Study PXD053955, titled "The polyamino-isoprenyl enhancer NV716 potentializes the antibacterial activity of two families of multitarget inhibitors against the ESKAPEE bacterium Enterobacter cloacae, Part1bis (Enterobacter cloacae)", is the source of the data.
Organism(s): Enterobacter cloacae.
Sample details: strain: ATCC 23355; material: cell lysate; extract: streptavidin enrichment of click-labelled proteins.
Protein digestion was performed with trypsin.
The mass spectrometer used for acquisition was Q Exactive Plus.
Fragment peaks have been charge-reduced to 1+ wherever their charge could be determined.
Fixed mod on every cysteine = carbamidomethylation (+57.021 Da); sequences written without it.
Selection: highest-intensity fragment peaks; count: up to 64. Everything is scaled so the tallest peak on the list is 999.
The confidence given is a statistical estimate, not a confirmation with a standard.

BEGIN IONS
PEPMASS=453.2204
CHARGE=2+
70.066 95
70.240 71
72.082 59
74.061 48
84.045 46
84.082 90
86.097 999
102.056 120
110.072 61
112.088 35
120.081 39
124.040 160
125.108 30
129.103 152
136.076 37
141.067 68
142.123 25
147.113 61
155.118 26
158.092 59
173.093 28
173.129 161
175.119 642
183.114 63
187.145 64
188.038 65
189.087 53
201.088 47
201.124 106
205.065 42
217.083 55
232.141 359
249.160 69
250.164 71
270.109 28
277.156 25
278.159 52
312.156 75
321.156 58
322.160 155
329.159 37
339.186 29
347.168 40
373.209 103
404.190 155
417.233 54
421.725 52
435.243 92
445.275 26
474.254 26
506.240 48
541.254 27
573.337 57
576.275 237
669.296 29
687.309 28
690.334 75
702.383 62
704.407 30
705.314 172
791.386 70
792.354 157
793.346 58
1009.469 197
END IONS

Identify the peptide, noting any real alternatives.
  LSEATGN[+0.9840]GR: very strong

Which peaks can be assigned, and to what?
86.097 (imm L/I), 175.119 (y1), 232.141 (y2), 576.275 (y6), 705.314 (y7), 173.129 (a2), 792.354 (y8), 404.190 (y4), 102.056 (imm E), 201.124 (b2), 312.156 (b3-H2O), 183.114 (b2-H2O), 158.092 (y1-NH3), 217.083 (internal SE), 189.087 (internal SE-CO), 74.061 (imm T), 201.088 (internal EA), 84.045 (imm E-H2O), 347.168 (y3), 329.159 (y3-H2O), 112.088 (imm R-NH3), 173.093 (internal AT), 687.309 (y7-H2O)

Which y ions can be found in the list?
y1, y2, y3, y4, y6, y7 and y8.

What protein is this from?
Transcription-repair-coupling factor (mfd, A0A7H8UIK5), residues 415 to 423.

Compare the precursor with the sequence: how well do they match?
The theoretical value, m/z 453.2198, yields a relative error of +1.3 ppm.

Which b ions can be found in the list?
b2.